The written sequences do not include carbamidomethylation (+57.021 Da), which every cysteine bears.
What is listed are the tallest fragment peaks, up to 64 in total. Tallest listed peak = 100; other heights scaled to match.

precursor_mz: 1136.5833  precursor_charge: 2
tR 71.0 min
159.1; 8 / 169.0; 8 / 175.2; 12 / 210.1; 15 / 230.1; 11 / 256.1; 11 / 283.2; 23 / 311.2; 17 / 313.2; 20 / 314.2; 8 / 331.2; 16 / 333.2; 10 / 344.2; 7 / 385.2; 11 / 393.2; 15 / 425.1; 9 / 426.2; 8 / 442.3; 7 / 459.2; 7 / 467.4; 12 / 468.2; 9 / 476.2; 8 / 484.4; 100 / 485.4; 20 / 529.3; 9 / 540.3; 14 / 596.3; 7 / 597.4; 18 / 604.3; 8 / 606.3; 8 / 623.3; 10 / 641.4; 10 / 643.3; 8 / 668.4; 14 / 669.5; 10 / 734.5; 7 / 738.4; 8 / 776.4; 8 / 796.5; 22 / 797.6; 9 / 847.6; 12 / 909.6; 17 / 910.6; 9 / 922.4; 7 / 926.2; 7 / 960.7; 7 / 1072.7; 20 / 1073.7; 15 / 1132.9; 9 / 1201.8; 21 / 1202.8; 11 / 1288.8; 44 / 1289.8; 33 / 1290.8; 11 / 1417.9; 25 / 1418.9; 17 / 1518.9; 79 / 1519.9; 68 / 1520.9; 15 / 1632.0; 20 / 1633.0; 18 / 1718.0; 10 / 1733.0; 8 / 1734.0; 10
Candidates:
1. FYNDTITESEYLQAIPVLR (99%)
Chemical formula: C104H158N24O33 | Monoisotopic mass: 2271.1423 Da | Precursor mass error: +4.3 ppm | Share of listed intensity explained: 68% | Cleavages seen: 15 of 18 | Taxon: Trypanosoma brucei | Neutral mass: 2271.152 Da | Residues the ladder does not order: F1-Y2, P16-L18
Fragment matches: 175.2 y1 +R, 484.4 y4 +PVL, 597.4 y5 +I, 668.4 y6 +A, 796.5 y7 +Q, 909.6 y8 +L, 1072.7 y9 +Y, 1201.8 y10 +E, 1288.8 y11 +S, 1417.9 y12 +E, 1518.9 y13 +T, 1632.0 y14 +I, 1733.0 y15 +T, 311.2 b2 +FY, 425.1 b3 +N, 540.3 b4 +D, 641.4 b5 +T, 467.4 y4-NH3, 623.3 b5-H2O, 283.2 a2, 485.4 y4 13C, 797.6 y7 13C, 910.6 y8 13C, 1073.7 y9 13C, 1202.8 y10 13C, 1289.8 y11 13C, 1418.9 y12 13C, 1519.9 y13 13C, 1633.0 y14 13C, 1734.0 y15 13C

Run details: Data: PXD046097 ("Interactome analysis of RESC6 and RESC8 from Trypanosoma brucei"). Derived from Trypanosoma brucei. Biotin labelling (100 µM, 20 min), mitochondrial isolation, streptavidin bead pulldown, SDS-aided on-bead precipitation and trypsin digestion; nano-LC on a 65 cm CSH C18 column, Orbitrap Fusion Lumos, DDA with HCD and ion trap MS2. Sample details: strain: procyclic form 29-13; material: mitochondrial extract; extract: streptavidin pulldown of biotinylated proteins; genotype: parental (no TurboID). Proteolysis: trypsin. Note that the data were acquired on Orbitrap Fusion Lumos with HCD fragmentation. Low-resolution MS/MS; allow 0.5 m/z on fragment masses.